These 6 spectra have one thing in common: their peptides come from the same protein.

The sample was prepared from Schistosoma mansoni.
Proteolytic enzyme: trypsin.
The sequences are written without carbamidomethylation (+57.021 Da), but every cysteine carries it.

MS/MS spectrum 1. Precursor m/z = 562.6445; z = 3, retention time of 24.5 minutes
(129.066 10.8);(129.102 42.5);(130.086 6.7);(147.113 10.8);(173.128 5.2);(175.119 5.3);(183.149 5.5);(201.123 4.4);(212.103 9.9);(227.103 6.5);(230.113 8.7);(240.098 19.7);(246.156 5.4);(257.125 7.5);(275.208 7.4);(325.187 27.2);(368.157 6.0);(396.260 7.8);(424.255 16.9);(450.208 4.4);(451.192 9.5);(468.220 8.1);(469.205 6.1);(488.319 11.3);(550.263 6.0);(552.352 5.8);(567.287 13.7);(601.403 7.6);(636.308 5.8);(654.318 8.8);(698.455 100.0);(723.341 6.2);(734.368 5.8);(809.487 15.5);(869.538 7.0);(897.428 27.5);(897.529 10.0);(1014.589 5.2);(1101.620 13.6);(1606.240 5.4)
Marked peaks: 147.113 -> y1+; 275.208 -> y2+; 488.319 -> y4+; 601.403 -> y5+; 698.455 -> y6+; 1014.589 -> y9+; 1101.620 -> y10+; 257.125 -> b2+; 129.102 -> y1-H2O+; 130.086 -> y1-NH3+; 809.487 -> y7-NH3+; 240.098 -> b2-NH3+; 368.157 -> b3-NH3+; 468.220 -> b4-H2O+; 469.205 -> b4-NH3+; 567.287 -> b5-H2O+; 654.318 -> b6-H2O+; 173.128 -> internal TV-CO; 201.123 -> internal TV; 212.103 -> internal QT-H2O; 230.113 -> internal QT; 325.187 -> internal PLN; 424.255 -> internal PLNV; 552.352 -> internal PLNVK
Possible sequences:
* QQQTVSSTQPLNVKK - confident, 99%

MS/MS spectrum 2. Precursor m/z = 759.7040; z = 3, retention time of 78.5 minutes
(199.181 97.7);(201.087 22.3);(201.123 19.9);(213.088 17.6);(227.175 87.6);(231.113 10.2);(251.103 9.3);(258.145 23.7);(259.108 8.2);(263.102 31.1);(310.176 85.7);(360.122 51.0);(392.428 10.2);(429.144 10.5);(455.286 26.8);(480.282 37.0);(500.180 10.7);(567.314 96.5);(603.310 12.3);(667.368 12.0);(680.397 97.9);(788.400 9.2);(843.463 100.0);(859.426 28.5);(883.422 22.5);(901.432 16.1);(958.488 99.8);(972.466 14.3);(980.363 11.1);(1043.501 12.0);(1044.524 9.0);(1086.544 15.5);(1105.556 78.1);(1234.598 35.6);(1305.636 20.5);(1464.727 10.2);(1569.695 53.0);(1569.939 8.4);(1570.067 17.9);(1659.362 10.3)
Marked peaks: 310.176 -> y2+; 480.282 -> y4+; 567.314 -> y5+; 680.397 -> y6+; 843.463 -> y7+; 958.488 -> y8+; 1105.556 -> y9+; 1234.598 -> y10+; 1305.636 -> y11+; 227.175 -> b2+; 455.286 -> b4+; 667.368 -> b6+; 901.432 -> b8+; 972.466 -> b9+; 1043.501 -> b10+; 883.422 -> b8-H2O+; 199.181 -> a2+; 201.087 -> internal AE; 201.123 -> internal LS; 213.088 -> internal DP; 258.145 -> internal LSG; 263.102 -> internal FD; 360.122 -> internal PDM(ox)
Possible sequences:
* LLLDPDM(ox)SAAEFDYLSGIYK - confident, 99%

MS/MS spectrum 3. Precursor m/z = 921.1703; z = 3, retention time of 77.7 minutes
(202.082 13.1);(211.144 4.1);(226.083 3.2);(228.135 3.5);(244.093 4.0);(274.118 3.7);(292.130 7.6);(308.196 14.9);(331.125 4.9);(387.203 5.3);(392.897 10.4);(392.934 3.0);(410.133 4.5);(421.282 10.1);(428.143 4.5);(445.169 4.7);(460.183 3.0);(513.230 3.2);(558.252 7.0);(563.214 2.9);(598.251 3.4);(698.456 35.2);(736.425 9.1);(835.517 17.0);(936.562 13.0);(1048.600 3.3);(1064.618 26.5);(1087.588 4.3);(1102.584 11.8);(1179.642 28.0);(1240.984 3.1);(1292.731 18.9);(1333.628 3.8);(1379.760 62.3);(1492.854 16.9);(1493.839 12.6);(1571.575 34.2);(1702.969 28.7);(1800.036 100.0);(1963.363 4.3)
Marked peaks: 698.456 -> y6+; 835.517 -> y7+; 936.562 -> y8+; 1064.618 -> y9+; 1179.642 -> y10+; 1292.731 -> y11+; 1379.760 -> y12+; 1492.854 -> y13+; 1702.969 -> y15+; 1800.036 -> y16+; 202.082 -> b2+; 331.125 -> b3+; 445.169 -> b4+; 558.252 -> b5+; 428.143 -> b4-NH3+; 598.251 -> b6-NH3+; 211.144 -> internal IP; 226.083 -> internal NE-H2O; 228.135 -> internal NL; 244.093 -> internal NE; 274.118 -> internal GFS-H2O; 292.130 -> internal GFS; 308.196 -> internal IPP; 421.282 -> internal IPPI
Possible sequences:
* SNENLGFSIPPILSIDQTHPILSLR - confident, 99%

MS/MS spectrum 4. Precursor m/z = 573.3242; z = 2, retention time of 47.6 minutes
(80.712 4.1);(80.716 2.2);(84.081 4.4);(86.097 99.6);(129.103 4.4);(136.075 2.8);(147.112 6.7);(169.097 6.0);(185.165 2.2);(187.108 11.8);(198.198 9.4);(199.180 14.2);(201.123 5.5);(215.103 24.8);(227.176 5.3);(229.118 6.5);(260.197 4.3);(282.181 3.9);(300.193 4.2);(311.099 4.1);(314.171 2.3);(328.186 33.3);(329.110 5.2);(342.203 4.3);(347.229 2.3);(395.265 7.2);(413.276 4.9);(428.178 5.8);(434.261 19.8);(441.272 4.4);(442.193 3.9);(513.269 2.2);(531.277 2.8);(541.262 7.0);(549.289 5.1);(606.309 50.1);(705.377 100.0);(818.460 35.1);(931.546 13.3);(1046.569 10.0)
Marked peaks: 147.112 -> y1+; 260.197 -> y2+; 347.229 -> y3+; 434.261 -> y4+; 549.289 -> y5+; 606.309 -> y6+; 705.377 -> y7+; 818.460 -> y8+; 931.546 -> y9+; 1046.569 -> y10+; 215.103 -> b2+; 328.186 -> b3+; 441.272 -> b4+; 129.103 -> y1-H2O+; 531.277 -> y5-H2O+; 187.108 -> a2+; 300.193 -> a3+; 413.276 -> a4+; 199.180 -> internal LI-CO; 201.123 -> internal SI; 227.176 -> internal LI; 229.118 -> internal DL; 342.203 -> internal DLI; 84.081 -> imm. K-NH3; 86.097 -> imm. L/I
Possible sequences:
* VDLIVGDSSIK - confident, 99%

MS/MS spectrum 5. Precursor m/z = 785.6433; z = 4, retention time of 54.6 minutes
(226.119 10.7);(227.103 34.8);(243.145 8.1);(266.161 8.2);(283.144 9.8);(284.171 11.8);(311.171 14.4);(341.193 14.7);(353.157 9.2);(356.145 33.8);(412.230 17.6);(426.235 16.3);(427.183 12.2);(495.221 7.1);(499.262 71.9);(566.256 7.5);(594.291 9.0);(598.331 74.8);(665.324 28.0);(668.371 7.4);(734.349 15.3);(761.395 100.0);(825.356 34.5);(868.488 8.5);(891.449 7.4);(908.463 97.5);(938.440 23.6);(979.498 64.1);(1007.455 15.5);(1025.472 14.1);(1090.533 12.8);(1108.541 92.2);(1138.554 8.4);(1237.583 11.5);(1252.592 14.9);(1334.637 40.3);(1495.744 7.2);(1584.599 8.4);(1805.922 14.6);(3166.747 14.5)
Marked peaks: 284.171 -> y2+; 341.193 -> y3+; 412.230 -> y4+; 499.262 -> y5+; 598.331 -> y6+; 761.395 -> y7+; 908.463 -> y8+; 979.498 -> y9+; 1108.541 -> y10+; 1237.583 -> y11+; 1334.637 -> y12+; 311.171 -> b3+; 594.291 -> b6+; 665.324 -> b7+; 825.356 -> b8+; 938.440 -> b9+; 1025.472 -> b10+; 1138.554 -> b11+; 1252.592 -> b12+; 1805.922 -> b17+; 266.161 -> y2-H2O+; 1090.533 -> y10-H2O+; 1007.455 -> b10-H2O+; 227.103 -> internal PE; 243.145 -> internal NK; 353.157 -> internal SAGH; 356.145 -> internal PEE; 426.235 -> internal PITN; 427.183 -> internal PEEA; 495.221 -> internal PNPDA; 566.256 -> internal PNPDAA
Possible sequences:
* VPNPDAACLSLNKPITNPEEAFYVSAGHK - fairly confident, 95%

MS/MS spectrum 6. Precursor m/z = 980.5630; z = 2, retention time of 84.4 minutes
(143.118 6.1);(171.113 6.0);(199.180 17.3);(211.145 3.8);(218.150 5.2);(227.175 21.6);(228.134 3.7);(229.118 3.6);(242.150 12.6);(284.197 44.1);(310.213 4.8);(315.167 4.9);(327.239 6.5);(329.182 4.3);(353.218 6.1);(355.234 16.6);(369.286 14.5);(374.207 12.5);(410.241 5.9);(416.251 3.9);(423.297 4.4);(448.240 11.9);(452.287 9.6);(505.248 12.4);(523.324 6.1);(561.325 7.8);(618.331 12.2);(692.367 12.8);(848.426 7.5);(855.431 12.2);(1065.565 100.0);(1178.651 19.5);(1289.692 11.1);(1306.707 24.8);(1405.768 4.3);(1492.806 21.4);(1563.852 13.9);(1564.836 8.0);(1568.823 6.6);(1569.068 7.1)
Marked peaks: 218.150 -> y2+; 448.240 -> y4+; 561.325 -> y5+; 692.367 -> y6+; 855.431 -> y7+; 1065.565 -> y9+; 1178.651 -> y10+; 1306.707 -> y11+; 1405.768 -> y12+; 1492.806 -> y13+; 1563.852 -> y14+; 227.175 -> b2+; 284.197 -> b3+; 329.182 -> y3-H2O+; 1289.692 -> y11-NH3+; 199.180 -> a2+; 143.118 -> internal LG-CO; 171.113 -> internal LG; 211.145 -> internal IP; 228.134 -> internal VQ; 242.150 -> internal QI; 315.167 -> internal SVQ; 355.234 -> internal LGIA; 374.207 -> internal PLY; 452.287 -> internal QIPL; 505.248 -> internal PLYM; 618.331 -> internal PLYMI
Possible sequences:
* LLGIASVQIPLYMITEAK - confident, 99%

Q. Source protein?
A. Dolichyl-diphosphooligosaccharide--protein glycosyltransferase subunit 2 (G4LWX4).

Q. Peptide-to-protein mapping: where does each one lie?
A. VPNPDAACLSLNKPITNPEEAFYVSAGHK (72-100), SNENLGFSIPPILSIDQTHPILSLR (286-310), LLGIASVQIPLYMITEAK (396-413), LLLDPDMSAAEFDYLSGIYK (510-529), VDLIVGDSSIK (530-540), QQQTVSSTQPLNVKK (707-721).

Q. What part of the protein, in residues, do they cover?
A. Together they cover 118 out of 721 residues (16%).